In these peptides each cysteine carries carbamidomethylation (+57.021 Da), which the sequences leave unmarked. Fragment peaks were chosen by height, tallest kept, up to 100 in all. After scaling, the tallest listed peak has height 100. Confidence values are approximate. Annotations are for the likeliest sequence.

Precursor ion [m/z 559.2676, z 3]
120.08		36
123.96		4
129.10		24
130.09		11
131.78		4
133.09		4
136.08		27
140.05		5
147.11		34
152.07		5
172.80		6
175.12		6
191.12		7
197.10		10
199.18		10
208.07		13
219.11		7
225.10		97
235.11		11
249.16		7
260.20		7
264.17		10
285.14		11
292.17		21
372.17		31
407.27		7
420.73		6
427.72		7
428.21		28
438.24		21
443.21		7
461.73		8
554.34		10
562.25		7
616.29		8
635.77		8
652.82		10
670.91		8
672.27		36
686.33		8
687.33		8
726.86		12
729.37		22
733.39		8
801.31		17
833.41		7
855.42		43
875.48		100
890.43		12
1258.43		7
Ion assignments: 120.08 [F immonium] | 129.10 [y1-H2O] | 130.09 [y1-NH3] | 147.11 [y1] | 191.12 [internal FA-CO] | 197.10 [a2] | 219.11 [internal FA] | 225.10 [b2] | 260.20 [y2] | 285.14 [internal HF] | 372.17 [b3] | 407.27 [y3] | 438.24 [y7^2] | 443.21 [b4] | 554.34 [y4] | 616.29 [internal PSHFF] | 652.82 [y11^2] | 672.27 [b6] | 729.37 [internal PSHFFI] | 801.31 [b7] | 875.48 [y7]
Plausible peptides:
1. SHFADNEPSHFFIK | very strong, 99%
Mods: none | Elemental formula: C78H106N20O22 | Explained intensity: 62%

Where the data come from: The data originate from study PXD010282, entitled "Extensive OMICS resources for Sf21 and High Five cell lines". Species listed for the study: Spodoptera frugiperda and Trichoplusia ni. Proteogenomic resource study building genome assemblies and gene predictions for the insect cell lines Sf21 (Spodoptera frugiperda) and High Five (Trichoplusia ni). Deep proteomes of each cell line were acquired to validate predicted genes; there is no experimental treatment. Recorded for this sample: strain: High Five; material: cells; extract: tryptic peptides, high pH reversed-phase prefractionated; method: MaxQuant Andromeda peak list, HCD FTMS. Peptides were generated by digestion with trypsin. Fragment m/z values are singly charged equivalents where a charge could be assigned, and as recorded otherwise.